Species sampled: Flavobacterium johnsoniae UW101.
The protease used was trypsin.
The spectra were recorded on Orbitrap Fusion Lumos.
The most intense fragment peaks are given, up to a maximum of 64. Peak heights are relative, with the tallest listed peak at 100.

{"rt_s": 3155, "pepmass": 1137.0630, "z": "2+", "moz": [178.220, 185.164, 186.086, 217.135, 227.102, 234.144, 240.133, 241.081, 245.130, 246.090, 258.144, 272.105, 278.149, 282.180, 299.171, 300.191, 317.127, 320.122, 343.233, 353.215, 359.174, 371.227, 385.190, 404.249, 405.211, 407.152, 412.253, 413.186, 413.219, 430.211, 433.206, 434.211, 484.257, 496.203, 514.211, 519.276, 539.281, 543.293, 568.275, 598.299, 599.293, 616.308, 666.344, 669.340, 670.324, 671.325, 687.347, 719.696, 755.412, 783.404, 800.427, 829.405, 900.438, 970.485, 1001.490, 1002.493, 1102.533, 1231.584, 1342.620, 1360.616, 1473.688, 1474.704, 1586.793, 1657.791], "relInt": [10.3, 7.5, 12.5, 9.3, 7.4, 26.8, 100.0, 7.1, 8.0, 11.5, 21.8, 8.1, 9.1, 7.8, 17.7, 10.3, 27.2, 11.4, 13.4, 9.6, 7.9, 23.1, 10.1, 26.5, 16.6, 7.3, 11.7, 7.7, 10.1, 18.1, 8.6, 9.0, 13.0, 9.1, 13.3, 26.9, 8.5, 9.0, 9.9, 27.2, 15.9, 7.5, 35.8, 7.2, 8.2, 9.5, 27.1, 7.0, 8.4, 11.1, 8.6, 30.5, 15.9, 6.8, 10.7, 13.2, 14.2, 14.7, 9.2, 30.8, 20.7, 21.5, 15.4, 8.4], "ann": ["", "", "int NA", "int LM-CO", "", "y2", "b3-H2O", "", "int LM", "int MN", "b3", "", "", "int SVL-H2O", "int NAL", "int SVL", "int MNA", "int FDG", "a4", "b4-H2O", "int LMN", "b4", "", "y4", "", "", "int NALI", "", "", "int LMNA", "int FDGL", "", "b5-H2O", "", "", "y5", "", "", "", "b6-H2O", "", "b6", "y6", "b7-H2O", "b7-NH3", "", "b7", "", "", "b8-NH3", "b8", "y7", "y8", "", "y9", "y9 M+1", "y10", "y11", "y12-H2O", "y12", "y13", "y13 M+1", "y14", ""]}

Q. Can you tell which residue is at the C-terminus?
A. S = serine.

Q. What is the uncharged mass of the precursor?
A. From (m/z − 1.00728) × 2 we get 2272.111 Da.

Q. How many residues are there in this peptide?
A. A total of 21 residues.

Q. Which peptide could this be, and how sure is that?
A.
- ASVLMNALIEETTAYFDGLKS (very high)